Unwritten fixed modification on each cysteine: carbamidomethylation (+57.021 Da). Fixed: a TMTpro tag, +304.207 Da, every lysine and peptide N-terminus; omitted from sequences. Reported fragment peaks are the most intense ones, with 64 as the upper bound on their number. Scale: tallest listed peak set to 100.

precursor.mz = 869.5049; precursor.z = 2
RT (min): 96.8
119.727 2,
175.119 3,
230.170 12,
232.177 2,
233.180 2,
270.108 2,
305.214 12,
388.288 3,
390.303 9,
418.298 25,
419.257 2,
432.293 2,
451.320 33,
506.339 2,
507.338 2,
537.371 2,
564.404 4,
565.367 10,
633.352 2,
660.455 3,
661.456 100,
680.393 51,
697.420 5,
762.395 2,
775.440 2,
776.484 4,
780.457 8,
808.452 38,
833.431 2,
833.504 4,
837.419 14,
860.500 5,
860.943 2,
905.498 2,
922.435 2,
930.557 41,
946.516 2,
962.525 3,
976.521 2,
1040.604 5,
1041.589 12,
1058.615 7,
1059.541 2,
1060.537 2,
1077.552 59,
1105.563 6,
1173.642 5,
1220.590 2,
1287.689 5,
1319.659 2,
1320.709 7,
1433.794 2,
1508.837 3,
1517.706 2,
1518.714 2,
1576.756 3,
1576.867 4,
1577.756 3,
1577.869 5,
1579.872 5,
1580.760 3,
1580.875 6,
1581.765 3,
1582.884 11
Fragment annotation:
  270.11 internal PGD
  305.21 cleaved tag
  390.30 a1
  418.30 b1
  451.32 y1
  537.37 a2
  564.40 y2
  565.37 b2
  661.46 y3
  680.39 b3
  776.48 y4
  780.46 a4
  808.45 b4
  833.50 y5
  860.50 prec-18(2+)
  905.50 b5
  930.56 y6
  962.53 b6
  1040.60 y7-18
  1041.59 y7-17
  1058.62 y7
  1059.54 b7-18
  1060.54 b7-18 isotope
  1077.55 b7
  1173.64 y8
  1287.69 b9
  1320.71 y9
Putative peptide: LFDQPGDPLK
Confidence: secure
Modified residues: only the fixed ones; Formula: C68[13C]14H130N14[15N]4O22; Mass error: -0.3 ppm; Explained intensity: 78%; Bonds covered: 9 of 9; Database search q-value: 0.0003; From protein: Small ribosomal subunit protein mS39 (PTCD3, Q96EY7); Protein positions: 378-387; Taxon: Homo sapiens; Precursor neutral mass: 1736.995 Da; Order not fixed by the main ion series: none

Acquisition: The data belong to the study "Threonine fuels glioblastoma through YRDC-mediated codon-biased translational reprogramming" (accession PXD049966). Source species: Homo sapiens. The study asks how threonine and the tRNA t6A-modifying enzyme YRDC support elevated translation in glioblastoma stem cells. Proteomes of patient-derived glioblastoma stem cells grown in control or threonine-altered medium were compared using multiplexed TMTpro labelling. Experimental condition: strain: GSC456; material: glioblastoma stem cells; health: glioblastoma; fraction: 04. Digestion enzyme: trypsin. The measurements used Orbitrap Fusion Lumos as the mass spectrometer and HCD for fragmentation.